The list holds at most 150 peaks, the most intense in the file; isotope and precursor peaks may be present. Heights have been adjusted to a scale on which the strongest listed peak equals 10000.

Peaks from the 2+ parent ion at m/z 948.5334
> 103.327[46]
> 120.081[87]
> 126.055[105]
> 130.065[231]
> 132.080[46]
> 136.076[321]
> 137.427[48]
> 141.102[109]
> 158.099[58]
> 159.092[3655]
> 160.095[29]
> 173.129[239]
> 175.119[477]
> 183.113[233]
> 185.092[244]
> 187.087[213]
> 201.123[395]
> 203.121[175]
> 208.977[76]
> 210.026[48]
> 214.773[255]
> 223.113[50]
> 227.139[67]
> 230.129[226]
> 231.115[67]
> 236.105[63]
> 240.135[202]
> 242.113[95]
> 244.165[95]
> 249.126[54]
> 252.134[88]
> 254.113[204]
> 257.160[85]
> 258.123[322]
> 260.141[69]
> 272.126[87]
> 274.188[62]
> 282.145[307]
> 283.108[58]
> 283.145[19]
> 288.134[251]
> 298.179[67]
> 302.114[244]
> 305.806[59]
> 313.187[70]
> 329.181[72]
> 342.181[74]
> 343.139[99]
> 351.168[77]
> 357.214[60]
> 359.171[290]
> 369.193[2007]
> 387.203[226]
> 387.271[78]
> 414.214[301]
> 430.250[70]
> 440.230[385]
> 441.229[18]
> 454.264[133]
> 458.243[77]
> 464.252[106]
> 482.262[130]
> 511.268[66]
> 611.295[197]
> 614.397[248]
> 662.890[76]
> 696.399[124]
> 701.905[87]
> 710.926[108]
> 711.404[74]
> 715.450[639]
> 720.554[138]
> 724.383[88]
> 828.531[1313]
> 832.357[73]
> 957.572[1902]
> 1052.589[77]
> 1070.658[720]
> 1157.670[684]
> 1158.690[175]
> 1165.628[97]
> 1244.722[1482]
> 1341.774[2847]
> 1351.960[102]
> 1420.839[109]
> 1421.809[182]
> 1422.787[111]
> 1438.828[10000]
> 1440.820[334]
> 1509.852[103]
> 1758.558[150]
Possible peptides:
  VTWAPPSSIELTNLLVR (confidence 0.99)
Elemental formula: C87H142N22O25 | Calculated monoisotopic mass: 1895.0516 Da | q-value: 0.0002 | Order not fixed by the main ion series: V1-T2, N13-L14
Fragment ions: 175.12 y1; 274.19 y2; 387.27 y3; 614.40 y5; 715.45 y6; 828.53 y7; 957.57 y8; 1070.66 y9; 1244.72 y11; 1341.77 y12; 1438.83 y13; 1509.85 y14; 201.12 b2; 387.20 b3; 458.24 b4; 257.16 y2-NH3; 1421.81 y13-NH3; 711.40 y13-NH3++; 183.11 b2-H2O; 369.19 b3-H2O; 440.23 b4-H2O; 173.13 a2; 185.09 internal PS; 230.13 internal WA-CO; 254.11 internal PSS-H2O; 258.12 internal WA; 260.14 internal TW-CO; 272.13 internal PSS; 282.15 internal PPS; 288.13 internal TW; 329.18 internal LTN; 359.17 internal TWA; 482.26 internal PPSSI; 159.09 Imm-W; 160.10 Imm-W iso1

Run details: Protein cleavage by trypsin. Recorded on Q Exactive HF.